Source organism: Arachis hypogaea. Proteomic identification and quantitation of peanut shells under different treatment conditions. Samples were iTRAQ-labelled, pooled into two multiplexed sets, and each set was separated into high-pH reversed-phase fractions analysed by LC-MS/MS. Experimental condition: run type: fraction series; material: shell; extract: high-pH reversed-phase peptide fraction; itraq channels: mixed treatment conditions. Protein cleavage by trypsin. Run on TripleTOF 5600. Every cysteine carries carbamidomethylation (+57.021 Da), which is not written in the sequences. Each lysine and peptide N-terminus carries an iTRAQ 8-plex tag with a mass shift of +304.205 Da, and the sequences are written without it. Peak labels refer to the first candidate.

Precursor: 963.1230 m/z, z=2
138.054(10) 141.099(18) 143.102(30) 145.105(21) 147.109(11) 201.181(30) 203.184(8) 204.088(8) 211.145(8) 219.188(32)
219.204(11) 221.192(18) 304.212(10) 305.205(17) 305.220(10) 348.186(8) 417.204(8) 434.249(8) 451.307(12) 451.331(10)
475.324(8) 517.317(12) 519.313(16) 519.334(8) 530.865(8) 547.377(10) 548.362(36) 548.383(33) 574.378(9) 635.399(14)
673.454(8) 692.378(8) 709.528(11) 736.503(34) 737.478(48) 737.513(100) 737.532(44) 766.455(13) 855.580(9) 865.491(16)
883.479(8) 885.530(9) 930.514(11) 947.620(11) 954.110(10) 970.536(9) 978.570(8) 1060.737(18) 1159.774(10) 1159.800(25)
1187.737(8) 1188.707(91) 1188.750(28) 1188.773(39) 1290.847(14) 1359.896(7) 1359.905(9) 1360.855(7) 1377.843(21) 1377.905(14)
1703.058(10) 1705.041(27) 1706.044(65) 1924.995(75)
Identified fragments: 548.362 is y2 +PK, 635.399 is y3 +S, 766.455 is y4 +M, 1188.750 is y8, 737.513 is b1 +K, 1060.737 is b4 +PLI, 530.865 is b4^2, 1159.800 is b5 +V, 1290.847 is b6 +M, 1360.855 is b7-17, 709.528 is a1, 954.110 is precursor-18^2
Ranked matches:
1) KPLIVMSPK	0.95
Error: +0.2 ppm | Intensity explained: 22% | Bonds covered: 5 of 8 | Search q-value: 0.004 | Neutral mass: 1924.231 Da